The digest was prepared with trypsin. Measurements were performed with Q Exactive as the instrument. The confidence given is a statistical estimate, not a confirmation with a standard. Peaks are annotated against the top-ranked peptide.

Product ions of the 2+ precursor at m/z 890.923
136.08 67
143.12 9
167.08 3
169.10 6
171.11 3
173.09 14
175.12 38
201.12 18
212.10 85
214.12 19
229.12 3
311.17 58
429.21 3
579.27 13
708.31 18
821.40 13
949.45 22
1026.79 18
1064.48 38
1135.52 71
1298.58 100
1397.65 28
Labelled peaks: y1 +R = 175.12, y4 +WMS = 579.27, y5 +E = 708.31, y6 +I = 821.40, y7 +Q = 949.45, y8 +D = 1064.48, y9 +A = 1135.52, y10 +Y = 1298.58, y11 +V = 1397.65, b2 +AT = 173.09, int(PN) = 212.10, int(NV) = 214.12, int(PNV) = 311.17, int(IEW) = 429.21, Imm-Y = 136.08
Putative peptide: ATPNVYADQIEWMSR
How sure: 99%
Close rivals: nothing close
Calculated monoisotopic mass: 1779.8250 Da | Matched intensity: 91% | Bond coverage: 10 of 14 | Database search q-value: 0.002 | Neutral mass: 1779.831 Da | Order taken from the database: A1-T2, P3-N4, W12-S14